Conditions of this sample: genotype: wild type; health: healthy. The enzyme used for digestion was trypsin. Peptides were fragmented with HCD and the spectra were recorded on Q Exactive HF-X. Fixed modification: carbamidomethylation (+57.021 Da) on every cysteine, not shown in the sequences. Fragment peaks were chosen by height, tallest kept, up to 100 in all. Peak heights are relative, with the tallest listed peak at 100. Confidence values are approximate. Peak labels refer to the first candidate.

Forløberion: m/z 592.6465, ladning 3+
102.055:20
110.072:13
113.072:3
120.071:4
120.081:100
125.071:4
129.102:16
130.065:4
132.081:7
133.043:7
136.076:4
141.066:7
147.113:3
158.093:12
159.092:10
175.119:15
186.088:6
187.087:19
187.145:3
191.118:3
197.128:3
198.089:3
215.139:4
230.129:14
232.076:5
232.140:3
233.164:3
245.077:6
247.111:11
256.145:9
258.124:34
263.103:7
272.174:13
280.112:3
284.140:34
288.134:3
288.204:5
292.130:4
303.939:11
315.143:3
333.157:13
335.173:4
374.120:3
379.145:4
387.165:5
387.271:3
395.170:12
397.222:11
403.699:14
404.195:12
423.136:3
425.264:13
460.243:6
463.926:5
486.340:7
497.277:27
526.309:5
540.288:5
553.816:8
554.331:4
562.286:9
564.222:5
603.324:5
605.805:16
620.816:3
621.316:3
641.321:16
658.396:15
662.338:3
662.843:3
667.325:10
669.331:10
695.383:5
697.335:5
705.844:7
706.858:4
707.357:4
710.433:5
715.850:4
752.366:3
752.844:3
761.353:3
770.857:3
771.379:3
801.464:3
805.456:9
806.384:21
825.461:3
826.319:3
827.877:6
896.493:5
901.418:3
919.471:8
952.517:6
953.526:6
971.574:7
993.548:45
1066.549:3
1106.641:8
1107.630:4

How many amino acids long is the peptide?
15 residues in total.

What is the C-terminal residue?
Arginine, i.e. R.

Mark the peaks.
* 175.119 = y1+ +R
* 288.204 = y2+ +L
* 526.309 = y4+ +HT
* 710.433 = y6+ +AL
* 825.461 = y7+ +D
* 896.493 = y8+ +A
* 993.548 = y9+ +P
* 497.277 = y9++
* 1106.641 = y10+ +L
* 553.816 = y10++
* 695.383 = y12++ +PW
* 463.926 = y12+++
* 258.124 = b2+ +AW
* 387.165 = b3+ +E
* 158.093 = y1-NH3+
* 230.129 = a2+
* 397.222 = internal PWL
* 102.055 = immonium E
* 110.072 = immonium H
* 159.092 = immonium W

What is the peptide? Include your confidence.
AWEPWLPADALHTLR (98%)
Likely interfering peptide: NAFACFDEEASGFIHEDHLR, charge 4, m/z 592.01; its peaks: b2+ 186.088, b3+ 333.157, b4+ 404.195, y3+ 425.264, y4+ 540.288, b5+ 564.222, y5+ 669.331, b7+ 826.319, y7+ 919.471, y8+ 1066.549